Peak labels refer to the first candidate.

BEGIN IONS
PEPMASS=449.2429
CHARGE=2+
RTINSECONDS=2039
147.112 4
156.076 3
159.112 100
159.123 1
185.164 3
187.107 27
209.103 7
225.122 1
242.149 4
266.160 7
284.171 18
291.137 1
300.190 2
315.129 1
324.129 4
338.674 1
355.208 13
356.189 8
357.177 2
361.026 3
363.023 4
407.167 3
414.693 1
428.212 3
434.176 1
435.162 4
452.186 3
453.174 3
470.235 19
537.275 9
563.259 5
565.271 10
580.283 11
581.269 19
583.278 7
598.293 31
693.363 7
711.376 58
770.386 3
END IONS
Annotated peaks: a_2 at 159.112, y_6 at 711.376, y_5 at 598.293, b_2 at 187.107, y_5-NH3 at 581.269, y_4 at 470.235, y_2 at 284.171, y_3 at 355.208, y_5-H2O at 580.283, y_6^2 at 356.189, y_2-H2O at 266.160, internal-AH at 209.103, y_6-H2O at 693.363, internal-IQ at 242.149, y_1 at 147.112, internal-DAH at 324.129, internal-QDAH at 452.186, internal-IQDA at 428.212, b_3 at 300.190, internal-IQD at 357.177, internal-QDA at 315.129, y_5-NH3^2 at 291.137
Candidates:
#1 SVIQDAHK (very high, 99%)
Elemental formula: C38H64N12O13
Calculated mass: 896.4716 Da
Precursor mass error: -0.4 ppm
Bond coverage: 6 of 7
Protein: 2-nitropropane dioxygenase (B9G79_08345, A0A1Z3N7X3)
Position in protein: 108-115
Protein's organism: Bdellovibrio bacteriovorus
Neutral mass: 896.471 Da
Stretches of unproven order: S1-V2

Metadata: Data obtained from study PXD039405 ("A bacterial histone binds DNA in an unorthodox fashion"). Experimental condition: organism: Bdellovibrio bacteriovorus; material: cells; extract: whole cell extract; method: Q Exactive, HCD, 120 min gradient. Protease for the digest: trypsin. Peptides were fragmented with HCD.